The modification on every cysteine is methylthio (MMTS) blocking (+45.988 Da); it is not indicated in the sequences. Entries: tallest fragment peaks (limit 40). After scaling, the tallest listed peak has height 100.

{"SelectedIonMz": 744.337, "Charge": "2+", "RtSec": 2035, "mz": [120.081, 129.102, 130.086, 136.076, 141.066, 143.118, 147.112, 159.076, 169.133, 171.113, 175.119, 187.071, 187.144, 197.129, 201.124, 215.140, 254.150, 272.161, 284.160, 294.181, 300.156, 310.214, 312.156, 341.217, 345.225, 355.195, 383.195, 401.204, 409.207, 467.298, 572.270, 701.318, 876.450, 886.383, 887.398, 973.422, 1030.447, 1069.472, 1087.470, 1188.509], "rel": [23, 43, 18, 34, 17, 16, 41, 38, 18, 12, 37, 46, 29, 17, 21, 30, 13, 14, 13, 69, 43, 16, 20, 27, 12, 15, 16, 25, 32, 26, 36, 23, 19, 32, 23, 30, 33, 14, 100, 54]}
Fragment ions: 120.08 is immonium F, 129.10 is y1-H2O, 130.09 is y1-NH3, 136.08 is immonium Y, 147.11 is y1, 159.08 is a2, 187.07 is b2, 187.14 is internal LT-CO, 197.13 is internal LT-H2O, 215.14 is internal LT, 272.16 is a3, 294.18 is y2, 300.16 is b3, 383.20 is b4-H2O, 401.20 is b4, 409.21 is y3, 572.27 is y4, 701.32 is y5, 886.38 is y7, 973.42 is y8, 1030.45 is y9, 1069.47 is y10-H2O, 1087.47 is y10, 1188.51 is y11
Candidate: ADLTGGSGQEYDFK
ID confidence: 0.99
Modifications: none
Molecular formula: C64H94N16O25
Calculated monoisotopic mass: 1486.6576 Da
Matched intensity: 73%
Bond coverage: 11 of 13
Protein: Uncharacterized protein LOC103521004 (LOC103521004, A0A1S3DLK3)
Position in protein: 68-81

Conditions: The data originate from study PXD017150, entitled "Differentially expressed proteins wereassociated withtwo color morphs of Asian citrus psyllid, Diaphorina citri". Sample: Diaphorina citri. Whole psyllids cryoground, TCA/acetone precipitation, urea/TEAB resuspension, DTT reduction, MMTS alkylation, trypsin digestion, MCX SPE cleanup; LC-MS/MS on a Q Exactive. The protease used was trypsin. The spectra were recorded on Q Exactive.